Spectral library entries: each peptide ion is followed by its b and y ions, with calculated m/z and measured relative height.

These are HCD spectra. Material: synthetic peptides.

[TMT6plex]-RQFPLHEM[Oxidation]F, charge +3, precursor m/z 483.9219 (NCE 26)
mz 166.086, relInt 14, ion y1 | mz 193.639, relInt 2, ion b1 2+ | mz 257.669, relInt 2, ion b2 2+ | mz 313.122, relInt 17, ion y2 | mz 331.203, relInt 3, ion b3 2+ |
mz 379.729, relInt 2, ion b4 2+ | mz 436.271, relInt 30, ion b5 2+ | mz 442.164, relInt 4, ion y3 | mz 504.801, relInt 100, ion b6 2+ | mz 569.322, relInt 98, ion b7 2+ |
mz 579.223, relInt 5, ion y4 | mz 642.840, relInt 25, ion b8 2+ | mz 661.398, relInt 2, ion b3 | mz 789.360, relInt 4, ion y6 | mz 871.535, relInt 14, ion b5

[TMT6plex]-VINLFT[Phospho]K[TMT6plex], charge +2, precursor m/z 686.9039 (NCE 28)
mz 329.239, relInt 54, ion b1 | mz 376.276, relInt 100, ion y1 | mz 442.323, relInt 37, ion b2 | mz 556.366, relInt 18, ion b3 | mz 669.450, relInt 21, ion b4 |
mz 704.358, relInt 10, ion y3 | mz 816.518, relInt 25, ion b5 | mz 931.485, relInt 13, ion y5 | mz 1044.569, relInt 10, ion y6

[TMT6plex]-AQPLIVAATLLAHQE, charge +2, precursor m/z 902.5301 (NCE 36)
mz 148.060, relInt 1, ion y1 | mz 276.119, relInt 22, ion y2 | mz 301.207, relInt 37, ion b1 | mz 413.178, relInt 100, ion y3 | mz 429.266, relInt 83, ion b2 |
mz 484.215, relInt 27, ion y4 | mz 526.319, relInt 5, ion b3 | mz 597.299, relInt 14, ion y5 | mz 639.403, relInt 37, ion b4 | mz 710.383, relInt 5, ion y6 |
mz 752.487, relInt 77, ion b5 | mz 764.974, relInt 11, ion b13 2+ | mz 811.431, relInt 5, ion y7 | mz 829.004, relInt 19, ion b14 2+ | mz 851.555, relInt 53, ion b6 |
mz 882.468, relInt 3, ion y8 | mz 922.592, relInt 32, ion b7 | mz 953.505, relInt 5, ion y9 | mz 993.629, relInt 33, ion b8 | mz 1052.573, relInt 4, ion y10 |
mz 1094.677, relInt 35, ion b9 | mz 1165.658, relInt 2, ion y11 | mz 1207.761, relInt 19, ion b10 | mz 1320.845, relInt 22, ion b11 | mz 1375.794, relInt 4, ion y13 |
mz 1391.882, relInt 20, ion b12

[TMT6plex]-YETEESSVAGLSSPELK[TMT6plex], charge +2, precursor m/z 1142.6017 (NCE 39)
mz 376.276, relInt 81, ion y1 | mz 393.234, relInt 43, ion b1 | mz 489.360, relInt 55, ion y2 | mz 522.276, relInt 56, ion b2 | mz 618.402, relInt 4, ion y3 |
mz 623.324, relInt 28, ion b3 | mz 715.455, relInt 100, ion y4 | mz 752.366, relInt 42, ion b4 | mz 802.487, relInt 38, ion y5 | mz 881.409, relInt 52, ion b5 |
mz 889.519, relInt 38, ion y6 | mz 968.441, relInt 29, ion b6 | mz 1002.603, relInt 9, ion y7 | mz 1055.473, relInt 42, ion b7 | mz 1059.625, relInt 34, ion y8 |
mz 1130.662, relInt 27, ion y9 | mz 1154.542, relInt 29, ion b8 | mz 1225.579, relInt 28, ion b9 | mz 1282.600, relInt 24, ion b10 | mz 1316.762, relInt 7, ion y11 |
mz 1395.684, relInt 14, ion b11 | mz 1403.794, relInt 11, ion y12 | mz 1482.716, relInt 8, ion b12

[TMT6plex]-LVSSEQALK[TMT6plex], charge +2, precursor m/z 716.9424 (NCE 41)
mz 343.254, relInt 100, ion b1 | mz 376.276, relInt 64, ion y1 | mz 442.323, relInt 48, ion b2 | mz 489.360, relInt 31, ion y2 | mz 529.355, relInt 23, ion b3 |
mz 560.397, relInt 31, ion y3 | mz 616.387, relInt 14, ion b4 | mz 688.456, relInt 21, ion y4 | mz 745.429, relInt 29, ion b5 | mz 817.498, relInt 9, ion y5 |
mz 873.488, relInt 41, ion b6 | mz 904.530, relInt 16, ion y6 | mz 944.525, relInt 32, ion b7 | mz 991.562, relInt 34, ion y7 | mz 1057.609, relInt 14, ion b8 |
mz 1090.631, relInt 25, ion y8

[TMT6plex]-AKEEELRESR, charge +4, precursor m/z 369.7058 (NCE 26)
mz 175.119, relInt 8, ion y1 | mz 215.155, relInt 8, ion b2 2+ | mz 262.151, relInt 17, ion y2 | mz 274.151, relInt 10, ion y4 2+ | mz 279.676, relInt 27, ion b3 2+ |
mz 301.207, relInt 47, ion b1 | mz 330.693, relInt 84, ion y5 2+ | mz 344.197, relInt 7, ion b4 2+ | mz 362.543, relInt 6, ion b7 3+ | mz 391.194, relInt 9, ion y3 |
mz 392.539, relInt 4, ion y9 3+ | mz 395.214, relInt 57, ion y6 2+ | mz 405.557, relInt 2, ion b8 3+ | mz 408.719, relInt 13, ion b5 2+ | mz 429.302, relInt 31, ion b2 |
mz 434.568, relInt 2, ion b9 3+ | mz 459.736, relInt 100, ion y7 2+ | mz 465.261, relInt 3, ion b6 2+ | mz 524.257, relInt 64, ion y8 2+ | mz 558.345, relInt 2, ion b3 |
mz 588.304, relInt 4, ion y9 2+

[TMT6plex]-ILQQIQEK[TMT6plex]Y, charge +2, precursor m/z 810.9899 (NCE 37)
mz 343.254, relInt 100, ion b1 | mz 456.338, relInt 59, ion b2 | mz 539.339, relInt 48, ion y2 | mz 584.397, relInt 60, ion b3 | mz 668.382, relInt 33, ion y3 |
mz 712.456, relInt 81, ion b4 | mz 720.453, relInt 15, ion b8 2+ | mz 796.440, relInt 55, ion y4 | mz 825.540, relInt 36, ion b5 | mz 909.524, relInt 33, ion y5 |
mz 953.598, relInt 24, ion b6 | mz 1037.583, relInt 21, ion y6 | mz 1082.641, relInt 21, ion b7 | mz 1165.641, relInt 23, ion y7 | mz 1278.725, relInt 31, ion y8

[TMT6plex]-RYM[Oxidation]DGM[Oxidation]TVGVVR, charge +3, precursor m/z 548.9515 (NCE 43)
mz 175.119, relInt 100, ion y1 | mz 193.639, relInt 26, ion b1 2+ | mz 265.176, relInt 2, ion y5 2+ | mz 274.187, relInt 11, ion y2 | mz 275.171, relInt 6, ion b2 2+ |
mz 348.689, relInt 2, ion b3 2+ | mz 373.256, relInt 7, ion y3 | mz 386.271, relInt 6, ion b1 | mz 406.202, relInt 13, ion b4 2+ | mz 430.277, relInt 84, ion y4 |
mz 434.713, relInt 4, ion b5 2+ | mz 508.231, relInt 1, ion b6 2+ | mz 529.346, relInt 95, ion y5 | mz 630.393, relInt 33, ion y6 | mz 636.799, relInt 4, ion b9 2+

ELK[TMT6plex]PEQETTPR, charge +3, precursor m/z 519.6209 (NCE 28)
mz 175.119, relInt 6, ion y1 | mz 243.134, relInt 2, ion b2 | mz 272.172, relInt 5, ion y2 | mz 300.700, relInt 2, ion b3 2+ | mz 373.219, relInt 4, ion y3 |
mz 413.747, relInt 3, ion b5 2+ | mz 474.267, relInt 12, ion y4 | mz 477.777, relInt 3, ion b6 2+ | mz 479.235, relInt 100, ion y8 2+ | mz 542.298, relInt 3, ion b7 2+ |
mz 600.392, relInt 55, ion b3 | mz 603.310, relInt 18, ion y5 | mz 657.864, relInt 16, ion y9 2+ | mz 731.368, relInt 17, ion y6 | mz 860.411, relInt 6, ion y7 |
mz 957.464, relInt 15, ion y8

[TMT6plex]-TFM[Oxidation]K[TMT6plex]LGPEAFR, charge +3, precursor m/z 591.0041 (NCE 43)
mz 175.119, relInt 100, ion y1 | mz 322.187, relInt 9, ion y2 | mz 331.218, relInt 46, ion b1 | mz 393.224, relInt 47, ion y3 | mz 478.286, relInt 19, ion b2 |
mz 491.793, relInt 7, ion b4 2+ | mz 522.267, relInt 3, ion y4 | mz 548.335, relInt 3, ion b5 2+ | mz 573.845, relInt 13, ion y8 2+ | mz 576.846, relInt 6, ion b6 2+ |
mz 619.320, relInt 12, ion y5 | mz 676.341, relInt 27, ion y6 | mz 689.894, relInt 5, ion b8 2+ | mz 789.425, relInt 14, ion y7

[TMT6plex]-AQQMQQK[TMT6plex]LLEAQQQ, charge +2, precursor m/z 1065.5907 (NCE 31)
mz 147.076, relInt 5, ion y1 | mz 275.135, relInt 12, ion y2 | mz 301.207, relInt 14, ion b1 | mz 403.194, relInt 5, ion y3 | mz 429.266, relInt 15, ion b2 |
mz 474.231, relInt 5, ion y4 | mz 557.324, relInt 13, ion b3 | mz 603.273, relInt 3, ion y5 | mz 651.374, relInt 24, ion b7 2+ | mz 688.365, relInt 11, ion b4 |
mz 707.916, relInt 40, ion b8 2+ | mz 716.357, relInt 3, ion y6 | mz 764.458, relInt 49, ion b9 2+ | mz 816.424, relInt 10, ion b5 | mz 828.979, relInt 100, ion b10 2+ |
mz 864.498, relInt 51, ion b11 2+ | mz 915.491, relInt 2, ion y13 2+ | mz 928.527, relInt 83, ion b12 2+ | mz 944.482, relInt 11, ion b6 | mz 992.556, relInt 77, ion b13 2+ |
mz 1186.699, relInt 7, ion y8 | mz 1301.740, relInt 10, ion b7 | mz 1314.758, relInt 4, ion y9 | mz 1414.824, relInt 9, ion b8 | mz 1442.816, relInt 3, ion y10 |
mz 1527.908, relInt 7, ion b9 | mz 1573.857, relInt 4, ion y11 | mz 1656.951, relInt 7, ion b10 | mz 1701.916, relInt 2, ion y12 | mz 1727.988, relInt 4, ion b11 |
mz 1829.974, relInt 1, ion y13 | mz 1856.046, relInt 2, ion b12

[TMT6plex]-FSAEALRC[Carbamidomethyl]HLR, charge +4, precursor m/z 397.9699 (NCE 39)
mz 175.119, relInt 48, ion y1 | mz 213.135, relInt 2, ion y3 2+ | mz 288.203, relInt 18, ion y2 | mz 293.150, relInt 2, ion y4 2+ | mz 309.176, relInt 3, ion y7 3+ |
mz 371.200, relInt 9, ion y5 2+ | mz 377.239, relInt 72, ion b1 | mz 425.262, relInt 13, ion y3 | mz 427.743, relInt 20, ion y6 2+ | mz 463.261, relInt 67, ion y7 2+ |
mz 464.271, relInt 100, ion b2 | mz 502.790, relInt 1, ion b7 2+ | mz 527.782, relInt 35, ion y8 2+ | mz 535.308, relInt 34, ion b3 | mz 563.301, relInt 9, ion y9 2+ |
mz 585.293, relInt 24, ion y4 | mz 606.817, relInt 2, ion y10 2+ | mz 664.350, relInt 8, ion b4 | mz 735.387, relInt 1, ion b5

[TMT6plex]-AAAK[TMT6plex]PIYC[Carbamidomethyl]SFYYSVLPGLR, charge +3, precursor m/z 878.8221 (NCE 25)
mz 175.119, relInt 23, ion y1 | mz 301.207, relInt 9, ion b1 | mz 372.244, relInt 7, ion b2 | mz 400.773, relInt 57, ion b4 2+ | mz 442.277, relInt 47, ion y4 |
mz 443.282, relInt 16, ion b3 | mz 505.842, relInt 42, ion b6 2+ | mz 555.361, relInt 22, ion y5 | mz 587.373, relInt 64, ion b7 2+ | mz 667.389, relInt 51, ion b8 2+ |
mz 710.905, relInt 53, ion b9 2+ | mz 741.462, relInt 35, ion y7 | mz 784.439, relInt 78, ion b10 2+ | mz 865.971, relInt 66, ion b11 2+ | mz 904.525, relInt 43, ion y8 |
mz 947.502, relInt 50, ion b12 2+ | mz 991.018, relInt 30, ion b13 2+ | mz 1040.552, relInt 31, ion b14 2+ | mz 1067.588, relInt 39, ion y9 | mz 1096.592, relInt 14, ion y16 2+ |
mz 1097.095, relInt 100, ion b15 2+ | mz 1132.111, relInt 16, ion y17 2+ | mz 1167.630, relInt 23, ion y18 2+ | mz 1214.657, relInt 16, ion y10 | mz 1230.674, relInt 14, ion b18 2+ |
mz 1301.689, relInt 14, ion y11 | mz 1461.719, relInt 23, ion y12

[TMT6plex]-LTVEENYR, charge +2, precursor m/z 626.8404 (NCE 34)
mz 175.119, relInt 90, ion y1 | mz 338.182, relInt 23, ion y2 | mz 343.254, relInt 91, ion b1 | mz 444.302, relInt 49, ion b2 | mz 452.225, relInt 69, ion y3 |
mz 543.370, relInt 65, ion b3 | mz 581.268, relInt 64, ion y4 | mz 672.413, relInt 100, ion b4 | mz 710.310, relInt 17, ion y5 | mz 801.456, relInt 78, ion b5 |
mz 809.379, relInt 20, ion y6 | mz 910.427, relInt 96, ion y7 | mz 915.498, relInt 80, ion b6 | mz 1078.562, relInt 29, ion b7